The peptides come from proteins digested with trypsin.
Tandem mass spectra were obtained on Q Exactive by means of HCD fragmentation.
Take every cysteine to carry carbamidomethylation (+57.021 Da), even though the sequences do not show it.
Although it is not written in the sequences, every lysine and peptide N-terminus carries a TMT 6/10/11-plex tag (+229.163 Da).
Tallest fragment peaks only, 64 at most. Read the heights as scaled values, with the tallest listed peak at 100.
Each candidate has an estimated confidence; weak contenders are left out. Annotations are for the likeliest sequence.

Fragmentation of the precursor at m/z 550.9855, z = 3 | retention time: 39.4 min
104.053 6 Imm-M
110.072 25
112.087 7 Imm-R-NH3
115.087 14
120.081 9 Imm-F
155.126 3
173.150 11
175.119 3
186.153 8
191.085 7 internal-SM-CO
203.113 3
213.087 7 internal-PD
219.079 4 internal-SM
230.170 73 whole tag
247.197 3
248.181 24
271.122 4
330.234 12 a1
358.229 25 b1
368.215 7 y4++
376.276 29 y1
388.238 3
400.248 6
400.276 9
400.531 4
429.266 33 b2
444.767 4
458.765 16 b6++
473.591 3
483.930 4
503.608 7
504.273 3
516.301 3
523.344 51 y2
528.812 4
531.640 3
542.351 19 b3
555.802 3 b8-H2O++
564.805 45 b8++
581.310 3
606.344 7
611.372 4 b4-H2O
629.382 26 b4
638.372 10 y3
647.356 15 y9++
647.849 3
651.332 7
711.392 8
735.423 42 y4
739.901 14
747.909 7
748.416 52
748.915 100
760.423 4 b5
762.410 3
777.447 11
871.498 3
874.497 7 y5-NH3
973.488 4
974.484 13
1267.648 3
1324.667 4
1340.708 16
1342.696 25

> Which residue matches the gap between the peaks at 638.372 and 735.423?
With a residue mass of 97.053, proline (P) matches the gap of 97.051.

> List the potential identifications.
QAISMRPDFK
P(correct): 99%

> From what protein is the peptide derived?
Protein O-mannosyl-transferase TMTC3 (Tmtc3, A6IG92), residues 559 to 568.

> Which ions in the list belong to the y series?
y1, y2, y3, y4 and y9.

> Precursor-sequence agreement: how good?
By calculation the m/z is 550.9849, which means an error of +1.1 ppm.